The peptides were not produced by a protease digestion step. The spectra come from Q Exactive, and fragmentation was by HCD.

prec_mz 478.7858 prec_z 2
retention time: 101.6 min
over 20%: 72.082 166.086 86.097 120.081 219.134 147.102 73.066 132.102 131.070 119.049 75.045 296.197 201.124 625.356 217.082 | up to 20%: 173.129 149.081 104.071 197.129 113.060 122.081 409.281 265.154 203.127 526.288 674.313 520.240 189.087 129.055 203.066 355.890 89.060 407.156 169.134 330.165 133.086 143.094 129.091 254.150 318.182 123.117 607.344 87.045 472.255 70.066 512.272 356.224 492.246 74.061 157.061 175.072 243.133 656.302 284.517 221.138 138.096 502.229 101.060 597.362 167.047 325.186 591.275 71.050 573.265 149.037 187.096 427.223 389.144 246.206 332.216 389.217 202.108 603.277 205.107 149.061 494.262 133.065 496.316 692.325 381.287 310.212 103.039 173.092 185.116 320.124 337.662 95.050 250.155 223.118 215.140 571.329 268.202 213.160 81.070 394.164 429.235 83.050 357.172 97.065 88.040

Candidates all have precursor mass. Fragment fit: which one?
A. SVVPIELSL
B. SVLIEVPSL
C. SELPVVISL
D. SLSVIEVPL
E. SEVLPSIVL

Final answer: C, SELPVVISL.

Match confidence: very high
Identified fragments: 72.082 -> V immonium; 86.097 -> L/I immonium; 219.134 -> y2; 132.102 -> y1; 296.197 -> int PVV; 201.124 -> y2-18; 625.356 -> b6; 217.082 -> b2; 409.281 -> int LPVV; 526.288 -> b5; 189.087 -> a2; 330.165 -> b3; 607.344 -> b6-18; 70.066 -> P immonium; 597.362 -> a6; 427.223 -> b4; 332.216 -> y3; 496.316 -> int PVVIS; 310.212 -> int LPV